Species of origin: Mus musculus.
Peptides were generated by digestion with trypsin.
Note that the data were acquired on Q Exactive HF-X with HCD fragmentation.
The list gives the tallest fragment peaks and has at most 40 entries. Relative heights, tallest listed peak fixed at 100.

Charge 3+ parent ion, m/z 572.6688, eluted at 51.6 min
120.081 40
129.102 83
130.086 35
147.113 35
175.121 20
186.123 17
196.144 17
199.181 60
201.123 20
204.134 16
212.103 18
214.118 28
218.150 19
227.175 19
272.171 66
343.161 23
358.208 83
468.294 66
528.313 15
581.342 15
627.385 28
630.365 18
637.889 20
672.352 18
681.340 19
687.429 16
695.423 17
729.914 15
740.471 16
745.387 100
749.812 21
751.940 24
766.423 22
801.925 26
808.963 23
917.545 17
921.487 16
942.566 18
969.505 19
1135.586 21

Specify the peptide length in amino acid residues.
Length: 15 residues.

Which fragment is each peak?
y1 147.113; y3 358.208; y5 528.313; y10(2+) 581.342; y11(2+) 637.889; y13(2+) 751.940; y14(2+) 808.963; b2 214.118; b3 343.161; b11(2+) 630.365; y1-H2O 129.102; y1-NH3 130.086; a2 186.123

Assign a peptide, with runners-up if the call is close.
  VNEVLNRLHLAVPNK (99%)

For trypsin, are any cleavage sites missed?
1, located after R7.

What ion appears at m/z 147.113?
m/z 147.113 is labelled y1, which refers to the last residue (K), charge 1+.